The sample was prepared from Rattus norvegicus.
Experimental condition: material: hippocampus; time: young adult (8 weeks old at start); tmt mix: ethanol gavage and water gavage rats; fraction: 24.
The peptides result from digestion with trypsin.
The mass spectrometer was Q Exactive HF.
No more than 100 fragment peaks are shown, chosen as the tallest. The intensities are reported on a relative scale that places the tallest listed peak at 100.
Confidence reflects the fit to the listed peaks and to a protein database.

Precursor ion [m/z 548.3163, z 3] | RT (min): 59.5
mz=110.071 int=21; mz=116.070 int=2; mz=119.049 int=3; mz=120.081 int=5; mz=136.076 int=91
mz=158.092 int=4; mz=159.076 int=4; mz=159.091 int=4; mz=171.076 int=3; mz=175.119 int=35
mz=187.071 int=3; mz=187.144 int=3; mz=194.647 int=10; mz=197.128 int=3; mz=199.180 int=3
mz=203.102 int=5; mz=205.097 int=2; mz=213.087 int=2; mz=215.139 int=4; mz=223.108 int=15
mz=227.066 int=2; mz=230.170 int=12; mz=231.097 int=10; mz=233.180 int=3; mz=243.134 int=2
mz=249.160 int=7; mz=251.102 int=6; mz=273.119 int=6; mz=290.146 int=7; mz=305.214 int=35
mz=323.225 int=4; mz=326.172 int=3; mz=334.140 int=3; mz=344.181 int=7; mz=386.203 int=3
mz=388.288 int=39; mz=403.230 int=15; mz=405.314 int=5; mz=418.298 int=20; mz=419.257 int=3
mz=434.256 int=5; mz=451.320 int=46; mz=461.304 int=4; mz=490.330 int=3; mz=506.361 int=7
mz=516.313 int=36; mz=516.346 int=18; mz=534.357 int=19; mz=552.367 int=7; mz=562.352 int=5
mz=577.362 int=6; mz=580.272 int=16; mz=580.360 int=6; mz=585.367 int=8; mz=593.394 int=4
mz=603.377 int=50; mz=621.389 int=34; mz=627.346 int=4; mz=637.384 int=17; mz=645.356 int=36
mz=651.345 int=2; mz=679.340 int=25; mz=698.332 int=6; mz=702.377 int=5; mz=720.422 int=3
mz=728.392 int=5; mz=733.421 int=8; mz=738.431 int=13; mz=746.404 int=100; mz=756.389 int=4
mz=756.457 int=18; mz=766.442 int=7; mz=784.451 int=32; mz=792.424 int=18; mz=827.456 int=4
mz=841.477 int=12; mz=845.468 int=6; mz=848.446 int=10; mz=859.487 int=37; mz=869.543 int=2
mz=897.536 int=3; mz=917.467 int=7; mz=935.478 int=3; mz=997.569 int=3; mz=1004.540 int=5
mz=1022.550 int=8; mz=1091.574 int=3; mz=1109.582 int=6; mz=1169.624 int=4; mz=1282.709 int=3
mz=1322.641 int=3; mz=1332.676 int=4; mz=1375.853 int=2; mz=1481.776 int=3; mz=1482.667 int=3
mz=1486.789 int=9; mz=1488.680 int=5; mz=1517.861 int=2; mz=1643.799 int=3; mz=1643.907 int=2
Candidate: K(+304.21)TSYLTELIDR [95%]
Mods: a TMTpro tag on K1
Chemical formula: C67[13C]7H124N16[15N]2O23
Theoretical neutral mass: 1641.9262 Da
Mass error: +0.5 ppm
Bonds covered: 9 of 10
Measured neutral mass: 1641.927 Da
Residues whose order the peaks leave open: K1-T2
Peak identities: 175.119 y1; 290.146 y2; 403.230 y3; 516.313 y4; 645.356 y5; 746.404 y6; 859.487 y7; 1022.550 y8; 1109.582 y9; 534.357 b2; 621.389 b3; 784.451 b4; 897.536 b5; 158.092 y1-NH3; 273.119 y2-NH3; 386.203 y3-NH3; 627.346 y5-H2O; 728.392 y6-H2O; 841.477 y7-H2O; 1004.540 y8-H2O; 1091.574 y9-H2O; 516.346 b2-H2O; 603.377 b3-H2O; 766.442 b4-H2O; 405.314 a1; 506.361 a2; 593.394 a3; 756.457 a4; 869.543 a5; 187.144 LT-CO internal; 197.128 LT-H2O internal; 203.102 TE-CO internal; 213.087 TE-H2O internal; 215.139 LT internal; 223.108 SY-CO internal; 231.097 TE internal; 243.134 EL internal; 251.102 SY internal; 326.172 LTE-H2O internal; 344.181 LTE internal; 136.076 imm Y; 305.214 tag ion